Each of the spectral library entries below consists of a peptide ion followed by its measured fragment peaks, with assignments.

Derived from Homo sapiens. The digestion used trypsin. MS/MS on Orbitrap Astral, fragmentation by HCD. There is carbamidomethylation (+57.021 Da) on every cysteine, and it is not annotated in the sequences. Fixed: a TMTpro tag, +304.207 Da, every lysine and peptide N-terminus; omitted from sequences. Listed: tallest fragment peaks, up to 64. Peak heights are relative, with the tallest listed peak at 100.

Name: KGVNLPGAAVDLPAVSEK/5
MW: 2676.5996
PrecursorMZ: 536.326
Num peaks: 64
110.071 15
120.081 35
141.102 15
169.098 22
170.059 12
189.086 10
286.141 11
297.154 12 internal PGAA
305.214 19 whole tag
323.225 12
358.719 10
397.770 24 b2^2
418.291 10
419.606 13
427.869 10
433.809 10
447.304 25 b3^2
451.321 99 y1
461.280 28
479.787 16
493.236 11
504.324 100 b4^2
511.249 46 internal PGAAVD
511.532 12
511.564 11
530.298 11
532.348 16
538.326 26
543.994 18
545.929 11
546.870 24
560.865 28 b5^2
561.373 49
564.923 17
580.360 60 y2
622.841 11
633.345 21
637.660 17
638.395 14
649.382 15 y3-H2O
653.048 12
661.984 18
667.392 77 y3
672.925 13
673.427 19 b8^2
678.857 10
708.942 35 b9^2
724.372 20
762.484 22
762.583 37
762.741 40
780.439 24
796.347 13
808.485 14
815.986 45 b11^2
825.024 17
831.445 29
831.794 26
855.566 26
873.769 21
879.897 40
910.979 10
930.786 18
934.555 17 y6
Match probability: 99%

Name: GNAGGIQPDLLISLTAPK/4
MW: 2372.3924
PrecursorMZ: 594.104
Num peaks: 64
120.080 15
143.117 6
173.129 6
195.077 4
197.127 8
212.102 16
213.086 14 internal PD
230.170 5
274.161 12
274.689 31 y2^2
296.194 3
302.670 10
305.214 6 whole tag
307.712 4
326.171 27 internal PDL
331.181 4
365.245 4
373.730 7
387.724 7
408.227 4
409.206 6
411.259 7
437.203 5
439.253 17 internal PDLL
451.320 24 y1
476.279 17 b2
480.245 5
508.275 4
519.346 19
540.273 5
547.315 5 b3
547.369 12
548.372 100 y2
550.285 7
552.338 5 internal PDLLI
572.374 4
604.336 14 b4
604.431 3
614.420 8
619.412 7 y3
621.365 4
632.430 35
633.361 5 a5
660.360 11
661.356 70 b5
662.374 7
720.458 6 y4
741.435 7
746.448 6 a6
765.436 5
774.442 18 b6
790.609 4
828.554 7
833.539 4 y5
862.456 3
901.498 6
902.502 25 b7
903.516 4
905.795 5
906.748 3
910.504 8
910.760 20
965.185 4
1033.358 6
Match probability: 99%